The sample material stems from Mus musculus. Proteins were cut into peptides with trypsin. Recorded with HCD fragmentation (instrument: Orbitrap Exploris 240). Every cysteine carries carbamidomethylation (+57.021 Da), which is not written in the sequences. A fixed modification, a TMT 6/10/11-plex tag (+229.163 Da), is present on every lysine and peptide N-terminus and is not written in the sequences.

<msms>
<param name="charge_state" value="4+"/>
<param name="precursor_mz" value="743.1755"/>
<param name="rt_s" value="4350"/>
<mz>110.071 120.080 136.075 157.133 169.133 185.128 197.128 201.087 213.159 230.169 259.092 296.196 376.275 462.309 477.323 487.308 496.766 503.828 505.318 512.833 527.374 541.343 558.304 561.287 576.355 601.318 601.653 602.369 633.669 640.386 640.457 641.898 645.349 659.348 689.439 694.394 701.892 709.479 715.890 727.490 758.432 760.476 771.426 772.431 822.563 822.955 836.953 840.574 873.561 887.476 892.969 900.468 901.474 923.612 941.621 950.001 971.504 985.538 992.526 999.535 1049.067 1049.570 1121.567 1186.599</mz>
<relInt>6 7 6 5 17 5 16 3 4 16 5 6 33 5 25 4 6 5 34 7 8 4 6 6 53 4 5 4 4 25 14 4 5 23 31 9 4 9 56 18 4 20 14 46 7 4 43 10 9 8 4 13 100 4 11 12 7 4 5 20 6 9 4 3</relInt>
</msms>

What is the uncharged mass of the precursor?
By the relation M = (m/z − 1.00728) × 4, M is 2968.673 Da.

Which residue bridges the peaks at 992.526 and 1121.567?
The gap equals 129.041 and corresponds to glutamate (E), which has a residue mass of 129.043.

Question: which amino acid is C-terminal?
K (lysine).

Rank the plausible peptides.
AWRHPDEPVLLEEPVVLALAEK [very high, 99%]

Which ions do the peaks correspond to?
376.28 → y1
505.32 → y2
576.36 → y3
689.44 → y4
760.48 → y5
873.56 → y6
992.53 → b6
496.77 → b6^2
1121.57 → b7
561.29 → b7^2
659.35 → b9^2
715.89 → b10^2
772.43 → b11^2
836.95 → b12^2
558.30 → b12^3
901.47 → b13^2
601.32 → b13^3
950.00 → b14^2
633.67 → b14^3
999.54 → b15^2
1049.07 → b16^2
487.31 → y2-H2O
157.13 → internal-LA-CO
169.13 → internal-PV-CO
185.13 → internal-LA
197.13 → internal-PV
201.09 → internal-AE
213.16 → internal-VL
259.09 → internal-EE
296.20 → internal-PVV
110.07 → imm H
230.17 → intact tag
601.65 → b13^3 isotope
1049.57 → b16^2 isotope
Probable second peptide in the scan: LALLSLTTGGTAEMYTK, charge 3, m/z 743.43; its peaks: y2 477.32, b3 527.37, y3 640.39, b4 640.46, b5 727.49, y4 771.43, b6 840.57, y5 900.47, b7 941.62, y6 971.50, y9 1186.60